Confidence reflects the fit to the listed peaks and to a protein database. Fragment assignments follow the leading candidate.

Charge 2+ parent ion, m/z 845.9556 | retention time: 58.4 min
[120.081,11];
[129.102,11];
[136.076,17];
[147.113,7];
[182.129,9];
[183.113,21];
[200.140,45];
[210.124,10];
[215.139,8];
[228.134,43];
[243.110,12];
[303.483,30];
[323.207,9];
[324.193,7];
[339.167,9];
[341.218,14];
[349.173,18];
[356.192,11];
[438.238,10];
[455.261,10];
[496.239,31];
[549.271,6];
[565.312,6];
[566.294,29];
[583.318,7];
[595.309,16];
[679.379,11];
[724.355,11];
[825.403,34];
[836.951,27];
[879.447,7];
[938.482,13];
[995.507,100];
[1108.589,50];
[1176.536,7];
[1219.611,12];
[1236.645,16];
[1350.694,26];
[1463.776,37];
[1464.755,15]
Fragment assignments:
y1: 147.113
y3: 349.173
y4: 496.239
y5: 595.309
y6: 724.355
y7: 825.403
y8: 938.482
y9: 995.507
y10: 1108.589
y11: 1236.645
y12: 1350.694
y13: 1463.776
b2: 228.134
b3: 341.218
b4: 455.261
b5: 583.318
y1-H2O: 129.102
y11-NH3: 1219.611
b2-H2O: 210.124
b3-H2O: 323.207
b3-NH3: 324.193
b4-NH3: 438.238
b5-H2O: 565.312
b5-NH3: 566.294
b6-NH3: 679.379
a2: 200.140
precursor-H2O 2+: 836.951
internal IT: 215.139
internal NQ: 243.110
internal LNQ: 356.192
Imm-F: 120.081
Peptide matches:
- QVLNQLGITEVFSDK	0.99
Mods: none | Elemental formula: C75H123N19O25 | Calculated mass: 1689.8938 Da | Protein's organism: Drosophila melanogaster | Order not shown by the fragments: Q1-V2, S13-D14

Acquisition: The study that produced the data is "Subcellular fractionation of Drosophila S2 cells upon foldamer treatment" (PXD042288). Origin (species): Drosophila melanogaster. The study examines how synthetic foldamers that mimic double-stranded DNA affect the chromatin-bound proteome, with a focus on interference with the origin recognition complex. Drosophila cells were grown with 10 µM foldamer or without foldamer for 48 h, then separated into subcellular fractions for proteomic comparison. The sample: material: cultured cells; medium: Schneider's Drosophila medium; time: 48 h. Proteins were digested with trypsin. Mass spectrometer: Q Exactive HF. Fragmentation method: HCD.